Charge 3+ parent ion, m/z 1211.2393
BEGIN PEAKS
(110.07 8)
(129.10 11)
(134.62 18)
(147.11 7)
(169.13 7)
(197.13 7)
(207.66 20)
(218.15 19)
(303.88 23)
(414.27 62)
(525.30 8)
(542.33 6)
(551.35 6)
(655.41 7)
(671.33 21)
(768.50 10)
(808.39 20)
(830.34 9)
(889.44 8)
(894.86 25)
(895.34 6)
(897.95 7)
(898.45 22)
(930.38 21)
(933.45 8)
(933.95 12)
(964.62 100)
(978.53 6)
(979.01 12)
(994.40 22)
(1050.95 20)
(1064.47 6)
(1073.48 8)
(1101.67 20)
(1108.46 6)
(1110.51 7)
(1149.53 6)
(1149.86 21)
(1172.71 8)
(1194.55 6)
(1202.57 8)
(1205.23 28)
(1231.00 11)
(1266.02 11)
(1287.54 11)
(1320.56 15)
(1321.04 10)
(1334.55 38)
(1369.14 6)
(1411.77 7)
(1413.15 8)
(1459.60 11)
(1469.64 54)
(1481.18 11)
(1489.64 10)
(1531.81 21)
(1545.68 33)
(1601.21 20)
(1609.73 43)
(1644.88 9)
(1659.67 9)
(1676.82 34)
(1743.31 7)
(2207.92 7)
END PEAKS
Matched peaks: {"147.11": "y1 +K", "218.15": "y2 +A", "414.27": "y4 +PV", "542.33": "y5 +Q", "655.41": "y6 +L", "768.50": "y7 +L", "964.62": "y9 +PV", "1101.67": "y10 +H", "551.35": "y10 2+", "1172.71": "y11 +A", "1531.81": "y14 +DDE", "1644.88": "y15 +I", "1369.14": "y25 2+", "1481.18": "y27 2+ +HS", "1149.53": "y32 3+", "671.33": "b7", "808.39": "b8 +H", "1287.54": "b12", "1459.60": "b14 +GD", "1659.67": "b16 +AE", "830.34": "b16 2+", "894.86": "b17 2+ +E", "930.38": "b18 2+ +A", "994.40": "b19 2+ +Q", "1050.95": "b20 2+ +I", "1108.46": "b21 2+ +D", "1266.02": "b24 2+ +DEA", "1334.55": "b25 2+ +H", "1545.68": "b29 2+", "1609.73": "b30 2+ +Q", "1743.31": "b33 2+ +PVA", "129.10": "y1-H2O", "525.30": "y5-NH3", "1601.21": "b30-NH3 2+", "1205.23": "parent-H2O 3+", "169.13": "internal PV-CO", "197.13": "internal PV", "110.07": "immonium H", "1149.86": "y32 3+ iso1"}
Interpretation: GKLEGADHSC(+57.02)TMGDAEEAQIDDEAHPVLLQPVAK (99%)
PTMs: carbamidomethylation on C10
Bond coverage: 21 of 33
Organism: Homo sapiens
Measured neutral mass: 3630.696 Da
Stretches of unproven order: G1-K2, L3-D7, C10-M12, G13-D14, A15-E16, D22-E23, P26-V27, P31-V32

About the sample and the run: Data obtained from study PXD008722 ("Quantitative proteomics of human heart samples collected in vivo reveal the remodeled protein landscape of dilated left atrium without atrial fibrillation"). Sample: Homo sapiens. The sample: material: right atrium biopsy; clinical group: mitral valve regurgitation; fraction: 8. Proteins were cut into peptides with trypsin. Data were collected with HCD fragmentation on Q Exactive.